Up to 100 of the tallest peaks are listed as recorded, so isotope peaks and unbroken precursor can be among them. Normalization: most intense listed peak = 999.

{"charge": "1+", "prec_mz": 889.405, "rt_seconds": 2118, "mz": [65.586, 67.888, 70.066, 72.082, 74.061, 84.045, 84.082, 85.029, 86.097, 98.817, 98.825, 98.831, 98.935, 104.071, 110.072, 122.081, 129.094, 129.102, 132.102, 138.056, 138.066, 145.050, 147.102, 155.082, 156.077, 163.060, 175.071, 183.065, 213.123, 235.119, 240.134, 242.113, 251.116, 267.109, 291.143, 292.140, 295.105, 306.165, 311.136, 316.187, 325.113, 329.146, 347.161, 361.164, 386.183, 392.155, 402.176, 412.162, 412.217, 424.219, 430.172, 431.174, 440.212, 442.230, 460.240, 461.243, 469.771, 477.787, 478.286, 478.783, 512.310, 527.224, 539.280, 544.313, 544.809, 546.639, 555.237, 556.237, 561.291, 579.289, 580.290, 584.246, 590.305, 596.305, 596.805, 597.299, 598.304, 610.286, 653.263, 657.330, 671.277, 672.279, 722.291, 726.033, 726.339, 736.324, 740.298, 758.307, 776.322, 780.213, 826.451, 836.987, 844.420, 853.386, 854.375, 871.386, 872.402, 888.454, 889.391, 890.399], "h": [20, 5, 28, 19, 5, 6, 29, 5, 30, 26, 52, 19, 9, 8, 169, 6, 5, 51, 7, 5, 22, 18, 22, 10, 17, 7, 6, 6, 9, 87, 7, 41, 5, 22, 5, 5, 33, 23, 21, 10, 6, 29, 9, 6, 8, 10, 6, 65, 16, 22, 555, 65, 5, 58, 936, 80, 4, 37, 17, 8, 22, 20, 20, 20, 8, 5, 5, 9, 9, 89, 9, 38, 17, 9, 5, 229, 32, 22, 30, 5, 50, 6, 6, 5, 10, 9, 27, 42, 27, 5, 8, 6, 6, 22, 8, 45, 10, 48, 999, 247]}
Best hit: YEHPGSSL
Reliability: 0.99
Chemical formula: C39H56N10O14 | Intensity explained: 56% | Bonds covered: 7 of 7 | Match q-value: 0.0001 | Species: Homo sapiens | Residues the ladder does not order: none
Labelled peaks: 132.102: y1, 306.165: y3, 460.240: y5, 597.299: y6, 726.339: y7, 430.172: b3, 527.224: b4, 584.246: b5, 671.277: b6, 758.307: b7, 442.230: y5-18, 579.289: y6-18, 653.263: b6-18, 740.298: b7-18, 402.176: a3, 871.386: p-18, 155.082: PG internal, 175.071: SS internal, 235.119: HP internal, 242.113: PGS internal, 267.109: EH internal, 292.140: HPG internal, 329.146: PGSS internal, 70.066: Imm-P, 84.045: Imm-E-18, 86.097: Imm-L/I, 110.072: Imm-H, 431.174: b3 iso1, 461.243: y5 iso1, 580.290: y6-18 iso1, 598.304: y6 iso1, 672.279: b6 iso1

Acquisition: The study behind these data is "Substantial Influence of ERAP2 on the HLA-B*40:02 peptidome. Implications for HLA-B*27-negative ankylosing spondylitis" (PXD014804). The specimen is from Homo sapiens. Experimental condition: strain: HMy2.C1R transfected with HLA-B*40:02; material: B lymphoblastoid cells; extract: HLA class I-bound peptides (W6/32 immunoaffinity, acid elution). No digest: the peptides were measured without adding a protease. Acquisition: HCD on Q Exactive.